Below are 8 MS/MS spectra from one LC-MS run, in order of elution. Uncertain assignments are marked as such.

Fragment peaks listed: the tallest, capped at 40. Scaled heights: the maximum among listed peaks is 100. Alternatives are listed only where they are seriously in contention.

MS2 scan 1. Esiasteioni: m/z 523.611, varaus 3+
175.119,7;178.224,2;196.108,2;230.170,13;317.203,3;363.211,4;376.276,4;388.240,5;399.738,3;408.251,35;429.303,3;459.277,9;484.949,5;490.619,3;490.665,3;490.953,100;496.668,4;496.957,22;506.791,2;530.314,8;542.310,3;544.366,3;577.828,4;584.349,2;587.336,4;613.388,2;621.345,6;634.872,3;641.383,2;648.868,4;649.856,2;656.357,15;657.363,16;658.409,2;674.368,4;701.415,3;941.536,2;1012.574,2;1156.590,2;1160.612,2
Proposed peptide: [TMT6plex]-SAAAGS[Phospho]PGK[TMT6plex]ER
Reliability: very strong, 99%
Species: Mus musculus; Residues whose order the peaks leave open: P7-E10
Fragment matches:
175.119,7 (y_1);178.224,2 (none);196.108,2 (none);230.170,13 (tag ion);317.203,3 (b_1);363.211,4 (none);376.276,4 (none);388.240,5 (b_2);399.738,3 (y_5-NH3++);408.251,35 (y_5++);429.303,3 (none);459.277,9 (b_3);484.949,5 (none);490.619,3 (none);490.665,3 (none);490.953,100 (precursor-H3PO4+++);496.668,4 (none);496.957,22 (none);506.791,2 (y_8-H3PO4++);530.314,8 (b_4);542.310,3 (y_9-H3PO4++);544.366,3 (none);577.828,4 (y_10-H3PO4++);584.349,2 (b_9-H3PO4++);587.336,4 (b_5);613.388,2 (none);621.345,6 (none);634.872,3 (none);641.383,2 (internal PGK[TMT6plex]E);648.868,4 (b_10-H3PO4++);649.856,2 (none);656.357,15 (b_6-H3PO4);657.363,16 (none);658.409,2 (none);674.368,4 (none);701.415,3 (y_4-NH3);941.536,2 (y_7-H3PO4);1012.574,2 (y_8-H3PO4);1156.590,2 (none);1160.612,2 (none)

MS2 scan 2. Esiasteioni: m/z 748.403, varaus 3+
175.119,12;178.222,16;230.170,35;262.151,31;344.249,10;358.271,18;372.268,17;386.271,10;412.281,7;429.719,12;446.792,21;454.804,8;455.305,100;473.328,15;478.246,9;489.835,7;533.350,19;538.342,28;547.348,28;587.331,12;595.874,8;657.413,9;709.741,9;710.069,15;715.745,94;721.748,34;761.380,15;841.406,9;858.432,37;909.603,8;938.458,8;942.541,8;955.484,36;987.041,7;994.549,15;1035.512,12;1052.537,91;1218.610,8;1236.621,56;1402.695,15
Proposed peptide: [TMT6plex]-RK[TMT6plex]PS[Phospho]PSPPPPTATESR
Reliability: very strong, 99%
Species: Mus musculus; Residues whose order the peaks leave open: P3-S4, P5-S6, P10-E14
Fragment matches:
175.119,12 (y_1);178.222,16 (none);230.170,35 (tag ion);262.151,31 (y_2);344.249,10 (none);358.271,18 (none);372.268,17 (b_2++);386.271,10 (b_1);412.281,7 (b_3-NH3++);429.719,12 (y_8++);446.792,21 (none);454.804,8 (none);455.305,100 (b_4-H3PO4++);473.328,15 (none);478.246,9 (y_9++);489.835,7 (none);533.350,19 (none);538.342,28 (none);547.348,28 (b_6-H3PO4++);587.331,12 (b_6-H2O++);595.874,8 (b_7-H3PO4++);657.413,9 (none);709.741,9 (none);710.069,15 (none);715.745,94 (precursor-H3PO4+++);721.748,34 (none);761.380,15 (y_7);841.406,9 (y_8-NH3);858.432,37 (y_8);909.603,8 (b_4-H3PO4);938.458,8 (y_9-NH3);942.541,8 (b_14-H3PO4++);955.484,36 (y_9);987.041,7 (none);994.549,15 (none);1035.512,12 (y_10-NH3);1052.537,91 (y_10);1218.610,8 (y_12-H2O);1236.621,56 (y_12);1402.695,15 (y_14-H3PO4)

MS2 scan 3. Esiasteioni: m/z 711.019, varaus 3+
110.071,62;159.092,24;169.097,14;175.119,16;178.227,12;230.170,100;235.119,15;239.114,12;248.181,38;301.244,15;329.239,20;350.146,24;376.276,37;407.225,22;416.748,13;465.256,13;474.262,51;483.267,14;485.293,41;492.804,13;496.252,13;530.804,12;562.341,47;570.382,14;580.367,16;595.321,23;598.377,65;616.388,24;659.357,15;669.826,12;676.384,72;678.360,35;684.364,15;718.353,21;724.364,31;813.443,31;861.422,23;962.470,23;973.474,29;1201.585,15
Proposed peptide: [TMT6plex]-VSS[Phospho]IPHDLC[Carbamidomethyl]HNGEK[TMT6plex]
Reliability: moderate, 70%
Other possibilities: [TMT6plex]-VS[Phospho]SIPHDLC[Carbamidomethyl]HNGEK[TMT6plex], very weak, 25%
The peaks do not settle the modification site.
Species: Mus musculus
Fragment matches, assuming the first:
110.071,62 (imm. H);159.092,24 (none);169.097,14 (none);175.119,16 (none);178.227,12 (none);230.170,100 (tag ion);235.119,15 (internal PH);239.114,12 (none);248.181,38 (none);301.244,15 (a_1);329.239,20 (b_1);350.146,24 (internal PHD);376.276,37 (y_1);407.225,22 (y_5++);416.748,13 (b_6-H3PO4++);465.256,13 (none);474.262,51 (b_7-H3PO4++);483.267,14 (none);485.293,41 (b_3-H3PO4);492.804,13 (none);496.252,13 (none);530.804,12 (b_8-H3PO4++);562.341,47 (y_3);570.382,14 (none);580.367,16 (none);595.321,23 (none);598.377,65 (b_4-H3PO4);616.388,24 (none);659.357,15 (y_4-NH3);669.826,12 (y_9++);676.384,72 (y_4);678.360,35 (precursor-H3PO4+++);684.364,15 (none);718.353,21 (y_10++);724.364,31 (none);813.443,31 (y_5);861.422,23 (none);962.470,23 (none);973.474,29 (y_6);1201.585,15 (y_8)

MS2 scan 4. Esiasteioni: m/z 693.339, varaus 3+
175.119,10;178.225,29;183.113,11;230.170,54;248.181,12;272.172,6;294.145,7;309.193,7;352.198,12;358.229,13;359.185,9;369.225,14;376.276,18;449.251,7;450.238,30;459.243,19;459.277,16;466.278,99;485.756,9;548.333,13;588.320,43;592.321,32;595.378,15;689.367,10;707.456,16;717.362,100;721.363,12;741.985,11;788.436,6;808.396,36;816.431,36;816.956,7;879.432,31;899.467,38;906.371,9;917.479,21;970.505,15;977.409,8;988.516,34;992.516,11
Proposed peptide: [TMT6plex]-QTEEVTALASEGS[Phospho]PPPR
Reliability: very strong, 99%
Species: Mus musculus; Residues whose order the peaks leave open: S10-S13
Fragment matches:
175.119,10 (y_1);178.225,29 (none);183.113,11 (none);230.170,54 (tag ion);248.181,12 (none);272.172,6 (y_2);294.145,7 (none);309.193,7 (none);352.198,12 (y_3-NH3);358.229,13 (b_1);359.185,9 (none);369.225,14 (y_3);376.276,18 (none);449.251,7 (y_4-NH3);450.238,30 (none);459.243,19 (none);459.277,16 (b_2);466.278,99 (y_4);485.756,9 (none);548.333,13 (none);588.320,43 (b_3);592.321,32 (y_6-H3PO4);595.378,15 (none);689.367,10 (a_4);707.456,16 (none);717.362,100 (b_4);721.363,12 (y_7-H3PO4);741.985,11 (none);788.436,6 (a_5);808.396,36 (y_8-H3PO4);816.431,36 (b_5);816.956,7 (none);879.432,31 (y_9-H3PO4);899.467,38 (b_6-H2O);906.371,9 (y_8);917.479,21 (b_6);970.505,15 (b_7-H2O);977.409,8 (y_9);988.516,34 (b_7);992.516,11 (y_10-H3PO4)

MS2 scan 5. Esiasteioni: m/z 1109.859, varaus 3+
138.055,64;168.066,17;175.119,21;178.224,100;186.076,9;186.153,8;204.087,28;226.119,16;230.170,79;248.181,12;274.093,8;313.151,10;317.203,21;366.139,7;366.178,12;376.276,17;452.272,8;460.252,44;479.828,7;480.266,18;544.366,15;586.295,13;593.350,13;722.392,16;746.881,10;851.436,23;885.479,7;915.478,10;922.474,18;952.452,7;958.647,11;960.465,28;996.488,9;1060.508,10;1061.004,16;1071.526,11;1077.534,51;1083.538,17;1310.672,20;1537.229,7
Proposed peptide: [TMT6plex]-SYLEEAPERSEGVQDAEPQSLVGS[Phospho]PSTR
Reliability: strong, 90%
Species: Mus musculus; Residues whose order the peaks leave open: P7-D15, A16-E17, P18-S24, P25-T27
Fragment matches:
138.055,64 (none);168.066,17 (none);175.119,21 (y_1);178.224,100 (none);186.076,9 (none);186.153,8 (none);204.087,28 (none);226.119,16 (none);230.170,79 (tag ion);248.181,12 (none);274.093,8 (none);313.151,10 (internal PQS);317.203,21 (b_1);366.139,7 (none);366.178,12 (none);376.276,17 (none);452.272,8 (a_2);460.252,44 (y_4);479.828,7 (none);480.266,18 (b_2);544.366,15 (none);586.295,13 (y_6-H3PO4);593.350,13 (b_3);722.392,16 (b_4);746.881,10 (none);851.436,23 (b_5);885.479,7 (y_9-H3PO4);915.478,10 (none);922.474,18 (b_6);952.452,7 (none);958.647,11 (none);960.465,28 (b_15++);996.488,9 (none);1060.508,10 (b_17++);1061.004,16 (b_17++ iso1);1071.526,11 (none);1077.534,51 (none);1083.538,17 (none);1310.672,20 (y_13-H3PO4);1537.229,7 (none)

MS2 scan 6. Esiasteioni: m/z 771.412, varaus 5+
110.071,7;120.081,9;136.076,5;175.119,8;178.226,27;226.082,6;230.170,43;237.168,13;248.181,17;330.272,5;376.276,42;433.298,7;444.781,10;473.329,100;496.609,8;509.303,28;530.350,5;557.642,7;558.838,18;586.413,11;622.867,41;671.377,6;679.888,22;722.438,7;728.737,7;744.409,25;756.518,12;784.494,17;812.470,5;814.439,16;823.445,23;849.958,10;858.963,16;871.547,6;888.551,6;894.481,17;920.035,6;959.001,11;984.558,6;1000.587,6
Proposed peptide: [TMT6plex]-VSK[TMT6plex]DEVQNEGTAAESDS[Phospho]PLK[TMT6plex]EDGLLPK[TMT6plex]
Reliability: strong, 85%
Other possibilities: [TMT6plex]-VSK[TMT6plex]DEVQNEGTAAES[Phospho]DSPLK[TMT6plex]EDGLLPK[TMT6plex], very weak, 15%
The peaks do not settle the modification site.
Species: Mus musculus; Residues whose order the peaks leave open: V1-D4, G10-T11, S15-S17, P18-K20, G23-L24
Fragment matches, assuming the first:
110.071,7 (none);120.081,9 (none);136.076,5 (none);175.119,8 (none);178.226,27 (none);226.082,6 (none);230.170,43 (tag ion);237.168,13 (y_2++);248.181,17 (none);330.272,5 (none);376.276,42 (y_1);433.298,7 (none);444.781,10 (b_4++);473.329,100 (y_2);496.609,8 (none);509.303,28 (b_5++);530.350,5 (none);557.642,7 (none);558.838,18 (b_6++);586.413,11 (y_3);622.867,41 (b_7++);671.377,6 (b_8-NH3++);679.888,22 (b_8++);722.438,7 (none);728.737,7 (none);744.409,25 (b_9++);756.518,12 (y_5);784.494,17 (y_10++);812.470,5 (internal PLK[TMT6plex]ED);814.439,16 (b_11-H2O++);823.445,23 (b_11++);849.958,10 (b_12-H2O++);858.963,16 (b_12++);871.547,6 (y_6);888.551,6 (b_4);894.481,17 (b_13++);920.035,6 (y_13-H3PO4++);959.001,11 (b_14++);984.558,6 (y_14-H3PO4++);1000.587,6 (y_7)

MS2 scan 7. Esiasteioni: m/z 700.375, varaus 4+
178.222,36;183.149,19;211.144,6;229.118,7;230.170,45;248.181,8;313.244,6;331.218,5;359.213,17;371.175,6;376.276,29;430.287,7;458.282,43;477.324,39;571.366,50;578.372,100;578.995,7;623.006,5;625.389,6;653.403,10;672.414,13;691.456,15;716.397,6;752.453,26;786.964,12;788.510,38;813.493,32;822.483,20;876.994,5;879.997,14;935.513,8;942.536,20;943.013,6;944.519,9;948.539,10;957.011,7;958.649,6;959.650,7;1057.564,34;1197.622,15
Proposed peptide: [TMT6plex]-EVIEIEDAS[Phospho]PTK[TMT6plex]C[Carbamidomethyl]PITTK[TMT6plex]
Reliability: very strong, 99%
Species: Mus musculus; Residues whose order the peaks leave open: E4-I5, A8-S9, P10-T11
Fragment matches:
178.222,36 (none);183.149,19 (internal PI-CO);211.144,6 (internal PI);229.118,7 (none);230.170,45 (tag ion);248.181,8 (none);313.244,6 (none);331.218,5 (a_1);359.213,17 (b_1);371.175,6 (internal C[Carbamidomethyl]PI);376.276,29 (y_1);430.287,7 (a_2);458.282,43 (b_2);477.324,39 (y_2);571.366,50 (b_3);578.372,100 (y_3);578.995,7 (none);623.006,5 (none);625.389,6 (none);653.403,10 (y_7++);672.414,13 (none);691.456,15 (y_4);716.397,6 (internal PTK[TMT6plex]C[Carbamidomethyl]);752.453,26 (y_9++);786.964,12 (y_10-H3PO4++);788.510,38 (y_5);813.493,32 (b_5);822.483,20 (y_11-H3PO4++);876.994,5 (b_12-H3PO4++);879.997,14 (y_12-H3PO4++);935.513,8 (none);942.536,20 (b_6);943.013,6 (none);944.519,9 (y_13-H3PO4++);948.539,10 (y_6);957.011,7 (b_13-H3PO4++);958.649,6 (none);959.650,7 (none);1057.564,34 (b_7);1197.622,15 (b_9-H3PO4)

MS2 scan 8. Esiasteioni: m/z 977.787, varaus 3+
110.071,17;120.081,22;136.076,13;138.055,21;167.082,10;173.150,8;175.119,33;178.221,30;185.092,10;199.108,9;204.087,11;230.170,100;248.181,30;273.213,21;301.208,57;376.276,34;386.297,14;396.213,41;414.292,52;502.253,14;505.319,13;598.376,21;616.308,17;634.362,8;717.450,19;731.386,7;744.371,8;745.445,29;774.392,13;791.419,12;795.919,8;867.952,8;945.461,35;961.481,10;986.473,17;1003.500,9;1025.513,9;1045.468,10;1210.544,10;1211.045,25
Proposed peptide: [TMT6plex]-ALPSFPTS[Phospho]EC[Carbamidomethyl]VSDVEPDTREMVR
Reliability: weak, 45%
Other possibilities: [TMT6plex]-ALPSFPT[Phospho]SEC[Carbamidomethyl]VSDVEPDTREMVR, very weak, 25%; [TMT6plex]-ALPSFPTSEC[Carbamidomethyl]VS[Phospho]DVEPDTREMVR, very weak, 20%
The peaks do not settle the modification site.
Species: Mus musculus
Fragment matches, assuming the first:
110.071,17 (none);120.081,22 (imm. F);136.076,13 (none);138.055,21 (none);167.082,10 (internal PS-H2O);173.150,8 (none);175.119,33 (y_1);178.221,30 (none);185.092,10 (internal PS);199.108,9 (internal PT);204.087,11 (none);230.170,100 (tag ion);248.181,30 (none);273.213,21 (a_1);301.208,57 (b_1);376.276,34 (none);386.297,14 (a_2);396.213,41 (y_6++);414.292,52 (b_2);502.253,14 (y_8++);505.319,13 (none);598.376,21 (b_4);616.308,17 (y_10++);634.362,8 (none);717.450,19 (a_5);731.386,7 (none);744.371,8 (none);745.445,29 (b_5);774.392,13 (y_6-NH3);791.419,12 (y_6);795.919,8 (none);867.952,8 (none);945.461,35 (none);961.481,10 (none);986.473,17 (y_8-NH3);1003.500,9 (y_8);1025.513,9 (none);1045.468,10 (none);1210.544,10 (y_21-H3PO4++);1211.045,25 (y_21-H3PO4++ iso1)

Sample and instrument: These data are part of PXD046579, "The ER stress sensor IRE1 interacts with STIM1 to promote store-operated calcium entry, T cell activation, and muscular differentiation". Material from Mus musculus was analysed. Phosphoproteomic comparison of IRE1 knockout mouse embryonic fibroblasts with knockout cells re-expressing HA-tagged IRE1, grown in 25 mM glucose medium. Biological replicates of both genotypes were TMT-labelled, pooled and analysed in a single multiplexed run after phosphopeptide enrichment. Experimental condition: strain: mouse embryonic fibroblasts; material: cells; medium: 25 mM glucose medium; extract: Fe-NTA phosphopeptide enrichment; mixed genotypes: IRE1 knockout and IRE1 knockout with IRE1-HA re-expression. The proteins underwent trypsin digestion. Setup: Orbitrap Fusion Lumos, HCD.